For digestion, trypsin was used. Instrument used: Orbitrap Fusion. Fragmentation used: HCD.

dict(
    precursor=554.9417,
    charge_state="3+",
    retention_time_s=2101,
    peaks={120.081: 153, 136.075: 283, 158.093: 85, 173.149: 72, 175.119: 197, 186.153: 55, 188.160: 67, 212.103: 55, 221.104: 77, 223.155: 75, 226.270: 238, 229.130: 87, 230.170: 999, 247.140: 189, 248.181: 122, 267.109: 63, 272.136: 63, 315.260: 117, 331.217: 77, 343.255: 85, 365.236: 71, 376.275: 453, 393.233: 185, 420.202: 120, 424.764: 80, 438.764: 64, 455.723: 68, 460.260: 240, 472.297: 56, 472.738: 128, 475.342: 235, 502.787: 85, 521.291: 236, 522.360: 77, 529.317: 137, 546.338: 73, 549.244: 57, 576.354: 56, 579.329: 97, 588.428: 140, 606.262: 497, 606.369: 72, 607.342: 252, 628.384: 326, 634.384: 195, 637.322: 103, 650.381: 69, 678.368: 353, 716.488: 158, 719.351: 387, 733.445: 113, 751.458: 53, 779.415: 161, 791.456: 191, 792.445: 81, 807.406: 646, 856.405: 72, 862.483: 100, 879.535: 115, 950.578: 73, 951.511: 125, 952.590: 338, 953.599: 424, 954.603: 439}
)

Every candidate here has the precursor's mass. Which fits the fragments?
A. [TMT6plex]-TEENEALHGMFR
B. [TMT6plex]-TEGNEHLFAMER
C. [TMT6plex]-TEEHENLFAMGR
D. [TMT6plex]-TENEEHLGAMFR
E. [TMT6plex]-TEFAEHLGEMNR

E, which is [TMT6plex]-TEFAEHLGEMNR. Matched ions (b and y): 3 for A, 3 for B, 3 for C, 3 for D and 11 for E.

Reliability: 99%
Explained peaks: 120.08 [imm(F)]; 158.09 [y1-NH3]; 175.12 [y1]; 230.17 [tag ion]; 272.14 [y2-NH3]; 331.22 [b1]; 420.20 [y3]; 460.26 [b2]; 472.74 [b6^2]; 549.24 [y4]; 579.33 [a3]; 606.26 [y5]; 678.37 [b4]; 719.35 [y6]; 779.42 [a5]; 807.41 [b5]; 856.41 [y7]